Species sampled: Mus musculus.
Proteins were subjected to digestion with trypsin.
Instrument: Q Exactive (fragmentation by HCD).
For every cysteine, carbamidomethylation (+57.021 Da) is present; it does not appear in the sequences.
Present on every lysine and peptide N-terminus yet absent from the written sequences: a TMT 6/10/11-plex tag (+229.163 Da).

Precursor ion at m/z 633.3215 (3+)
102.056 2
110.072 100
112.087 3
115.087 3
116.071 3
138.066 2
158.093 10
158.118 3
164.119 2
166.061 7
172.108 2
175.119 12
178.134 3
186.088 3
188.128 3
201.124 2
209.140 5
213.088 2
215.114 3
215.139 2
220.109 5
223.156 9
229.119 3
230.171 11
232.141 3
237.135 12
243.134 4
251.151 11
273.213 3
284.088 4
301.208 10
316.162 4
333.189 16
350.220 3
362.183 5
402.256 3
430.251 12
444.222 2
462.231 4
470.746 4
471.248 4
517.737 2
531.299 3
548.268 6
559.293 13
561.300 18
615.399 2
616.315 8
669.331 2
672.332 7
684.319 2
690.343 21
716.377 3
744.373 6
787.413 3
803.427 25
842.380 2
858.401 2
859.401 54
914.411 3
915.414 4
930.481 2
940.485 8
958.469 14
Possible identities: {"AEEGQDVHLEVETGR": "99%"}
Modified residues: only the fixed ones
Mass error: +2.4 ppm
Share of listed intensity explained: 88%
Backbone bonds with an ion: 14 of 14
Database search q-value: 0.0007
Organism: Mus musculus
Measured neutral mass: 1896.943 Da
Order not shown by the fragments: none
Fragment assignments:
imm. E	102.056
imm. H	110.072
imm. R-NH3	112.087
y1-NH3	158.093
y1	175.119
int GQ	186.088
int EV-CO	201.124
int VH-CO	209.140
y2-NH3	215.114
int LE-CO	215.139
int HL-CO	223.156
int EV	229.119
whole tag	230.171
y2	232.141
int VH	237.135
int LE	243.134
int HL	251.151
a1	273.213
b1	301.208
y3-NH3	316.162
y3	333.189
int VHL	350.220
a2	402.256
b2	430.251
y4-H2O	444.222
y4	462.231
y8(2+)	470.746
int LEVE	471.248
a3	531.299
b8(2+)	548.268
b3	559.293
y5	561.300
b4	616.315
b10(2+)	669.331
y6-H2O	672.332
y6	690.343
a5	716.377
b5	744.373
y7	803.427
b6-NH3	842.380
b6	859.401
a7	930.481
y8	940.485
b7	958.469